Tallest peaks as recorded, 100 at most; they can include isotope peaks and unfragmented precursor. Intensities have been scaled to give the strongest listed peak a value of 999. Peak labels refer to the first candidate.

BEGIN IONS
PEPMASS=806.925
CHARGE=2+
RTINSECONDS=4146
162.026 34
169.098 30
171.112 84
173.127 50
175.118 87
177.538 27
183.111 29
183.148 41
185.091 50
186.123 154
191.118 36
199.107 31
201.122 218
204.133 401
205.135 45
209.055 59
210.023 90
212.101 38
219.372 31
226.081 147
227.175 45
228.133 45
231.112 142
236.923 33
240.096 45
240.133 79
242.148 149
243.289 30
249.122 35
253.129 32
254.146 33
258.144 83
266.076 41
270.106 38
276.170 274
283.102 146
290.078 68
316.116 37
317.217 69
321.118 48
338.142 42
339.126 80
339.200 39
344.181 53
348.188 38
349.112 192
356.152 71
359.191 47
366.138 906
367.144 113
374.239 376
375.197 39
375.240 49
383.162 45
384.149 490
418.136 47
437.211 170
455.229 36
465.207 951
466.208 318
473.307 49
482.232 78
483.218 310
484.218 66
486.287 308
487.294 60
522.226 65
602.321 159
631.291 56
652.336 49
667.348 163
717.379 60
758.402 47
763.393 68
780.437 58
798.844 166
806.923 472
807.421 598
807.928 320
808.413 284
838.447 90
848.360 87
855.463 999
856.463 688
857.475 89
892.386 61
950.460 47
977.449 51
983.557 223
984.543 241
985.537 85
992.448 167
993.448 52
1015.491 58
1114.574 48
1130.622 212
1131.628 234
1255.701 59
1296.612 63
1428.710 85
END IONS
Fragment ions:
171.112  internal GI
173.127  internal TV-CO
183.111  internal TV-H2O
186.123  y2-H2O+
201.122  internal TV
204.133  y2+
205.135  y2+ M+1
209.055  b2-NH3+
226.081  b2+
228.133  internal GIG
240.133  internal GTV-H2O
258.144  internal GTV
266.076  b3-NH3+
276.170  internal FK
283.102  b3+
317.217  y3+
348.188  internal TVF
356.152  a4+
366.138  b4-H2O+
367.144  b4-H2O+ M+1
374.239  y4+
375.240  internal VFK
383.162  internal PGNN
384.149  b4+
465.207  b5-H2O+
466.208  b5-H2O+ M+1
473.307  y5+
482.232  internal PGNNV
483.218  b5+
484.218  b5+ M+1
758.402  y8+
806.923  p++
807.421  p++ M+1
807.928  p++ M+2
855.463  y9+
856.463  y9+ M+1
983.557  y10+
1130.622  y11+
1131.628  y11+ M+1
1296.612  b13+
Matches:
  [Gln->pyro-Glu]-QNGTVFKPGNNVGIGK, confident, 99%
Mods: cyclisation to pyroglutamate on the N-terminus | Molecular formula: C71H113N21O22 | Share of listed intensity explained: 67% | Neutral mass: 1611.835 Da

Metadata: Protein digestion was performed with trypsin. Instrument: Q Exactive (fragmentation by HCD).